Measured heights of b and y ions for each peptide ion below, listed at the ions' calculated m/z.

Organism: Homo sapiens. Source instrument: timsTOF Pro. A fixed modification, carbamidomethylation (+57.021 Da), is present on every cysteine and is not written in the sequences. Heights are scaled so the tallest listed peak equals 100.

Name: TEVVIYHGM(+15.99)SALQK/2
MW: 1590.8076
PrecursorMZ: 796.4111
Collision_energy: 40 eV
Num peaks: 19
231.10 44 b2
275.17 15 y2
330.17 100 b3
388.26 31 y3
429.23 40 b4
459.29 31 y4
542.32 22 b5
546.32 24 y5
693.36 29 y6
705.38 28 b6
750.38 51 y7
842.44 19 b7
887.44 48 y8
1046.50 6 b9
1050.50 17 y9
1163.59 33 y10
1262.66 34 y11
1361.72 25 y12
1445.71 31 b13

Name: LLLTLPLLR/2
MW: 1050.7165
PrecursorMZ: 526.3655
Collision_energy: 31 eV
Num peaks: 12
227.18 9 b2
288.20 13 y2
340.26 16 b3
401.29 16 y3
441.31 17 b4
498.34 100 y4
554.39 17 b5
611.42 40 y5
651.44 11 b6
712.47 66 y6
825.56 51 y7
938.64 9 y8

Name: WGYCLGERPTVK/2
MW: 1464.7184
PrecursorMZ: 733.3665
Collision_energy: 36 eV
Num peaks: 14
407.17 76 b3
444.28 67 y4
567.20 62 b4
600.38 73 y5
680.29 71 b5
729.43 64 y6
737.31 51 b6
786.45 59 y7
866.35 17 b7
899.53 100 y8
1059.56 14 y9
1220.55 13 b10
1222.62 29 y10
1279.65 32 y11

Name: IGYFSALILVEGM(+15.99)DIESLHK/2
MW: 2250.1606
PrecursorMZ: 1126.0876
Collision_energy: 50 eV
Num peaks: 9
284.17 100 y2
484.29 52 y4
639.31 51 b6
752.40 55 b7
865.48 30 b8
978.57 52 b9
1045.50 76 y9
1174.54 78 y10
1273.61 66 y11

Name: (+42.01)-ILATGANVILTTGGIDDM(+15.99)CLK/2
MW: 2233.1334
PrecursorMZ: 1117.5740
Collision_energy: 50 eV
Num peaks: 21
269.19 100 b2
340.22 47 b3
441.27 53 b4
498.29 24 b5
567.26 51 y4
569.33 95 b6
682.29 37 y5
683.37 24 b7
782.44 70 b8
797.32 65 y6
895.52 73 b9
910.40 30 y7
967.42 28 y8
1008.61 53 b10
1024.44 66 y9
1109.66 22 b11
1125.49 44 y10
1226.54 57 y11
1339.62 42 y12
1452.71 29 y13
1551.78 26 y14

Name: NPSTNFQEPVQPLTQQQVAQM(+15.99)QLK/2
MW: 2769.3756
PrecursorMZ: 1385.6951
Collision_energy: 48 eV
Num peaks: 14
400.18 96 b4
514.23 100 b5
535.29 89 y4
661.29 64 b6
663.35 66 y5
734.39 16 y6
789.35 13 b7
833.45 78 y7
918.40 71 b8
1089.57 13 y9
1114.52 78 b10
1242.57 48 b11
1318.68 49 y11
1528.82 65 y13

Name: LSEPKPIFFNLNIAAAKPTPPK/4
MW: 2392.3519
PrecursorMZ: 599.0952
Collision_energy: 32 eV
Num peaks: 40
201.12 11 b2
244.17 29 y2
330.17 15 b3
334.21 15 y6++
341.22 100 y3
405.25 49 y8++
440.77 39 y9++
442.27 20 y4
456.76 28 b8++
497.31 17 y10++
530.30 26 b9++
539.32 36 y5
554.33 26 y11++
555.31 13 b5
587.32 20 b10++
610.87 20 y12++
643.86 16 b11++
652.37 11 b6
667.41 33 y6
667.89 26 y13++
700.88 31 b12++
738.45 17 y7
741.43 23 y14++
765.45 20 b7
792.94 46 b14++
809.49 36 y8
814.96 23 y15++
828.46 13 b15++
863.98 27 b16++
871.50 22 y16++
880.53 52 y9
912.52 17 b8
920.03 22 y17++
993.61 32 y10
1059.59 17 b9
1107.65 18 y11
1173.63 29 b10
1220.74 16 y12
1334.78 4 y13
1481.85 12 y14

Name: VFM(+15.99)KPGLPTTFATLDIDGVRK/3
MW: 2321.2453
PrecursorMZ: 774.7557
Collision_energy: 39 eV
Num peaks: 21
394.18 36 b3
459.30 40 y4
508.79 68 y9++
522.27 42 b4
574.33 58 y5
617.84 30 y11++
618.33 46 b11++
653.85 100 b12++
668.37 19 y12++
687.41 39 y6
767.42 43 y14++
789.43 16 b7
802.44 36 y7
901.00 44 y17++
915.53 39 y8
965.04 43 y18++
1016.57 43 y9
1038.56 42 y19++
1087.61 7 y10
1088.58 7 b10
1234.68 16 y11

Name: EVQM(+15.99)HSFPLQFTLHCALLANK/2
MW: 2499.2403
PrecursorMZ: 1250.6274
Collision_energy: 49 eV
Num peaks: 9
261.16 76 y2
445.28 60 y4
504.21 37 b4
641.27 39 b5
728.30 44 b6
789.43 77 y7
875.37 100 b7
1039.57 65 y9
1085.51 85 b9

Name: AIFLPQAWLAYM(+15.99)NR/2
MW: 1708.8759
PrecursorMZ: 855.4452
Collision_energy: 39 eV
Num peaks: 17
289.16 40 y2
332.20 100 b3
436.20 24 y3
445.28 46 b4
599.26 21 y4
670.30 26 y5
670.39 34 b6
741.43 24 b7
783.38 37 y6
927.51 17 b8
969.46 18 y7
1040.50 34 y8
1040.59 11 b9
1111.63 11 b10
1168.56 5 y9
1265.61 32 y10
1378.69 12 y11

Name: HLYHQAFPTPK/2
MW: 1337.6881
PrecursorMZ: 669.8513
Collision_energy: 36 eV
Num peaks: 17
244.17 97 y2
251.15 77 b2
345.21 98 y3
414.21 59 b3
442.27 89 y4
551.27 59 b4
589.33 51 y5
660.37 75 y6
679.33 100 b5
750.37 57 b6
788.43 42 y7
897.44 63 b7
925.49 45 y8
994.49 17 b8
1088.55 58 y9
1095.54 27 b9
1201.64 10 y10

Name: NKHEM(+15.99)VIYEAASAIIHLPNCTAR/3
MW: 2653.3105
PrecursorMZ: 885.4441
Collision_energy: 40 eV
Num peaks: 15
616.29 43 b10++
656.28 67 b5
718.33 69 y6
787.39 78 b14++
812.42 86 y15++
831.41 60 y7
912.46 57 b16++
968.47 43 y8
969.00 58 b17++
1031.50 14 b8
1073.54 35 y19++
1074.55 100 b19++
1081.56 22 y9
1138.06 92 y20++
1265.68 40 y11

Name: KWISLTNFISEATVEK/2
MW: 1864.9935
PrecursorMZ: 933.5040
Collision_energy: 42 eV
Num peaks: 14
315.18 100 b2
428.27 73 b3
476.27 54 y4
515.30 39 b4
547.31 49 y5
628.38 80 b5
729.43 88 b6
763.38 64 y7
843.47 53 b7
876.47 81 y8
1023.54 16 y9
1137.58 81 y10
1238.63 76 y11
1551.83 64 y14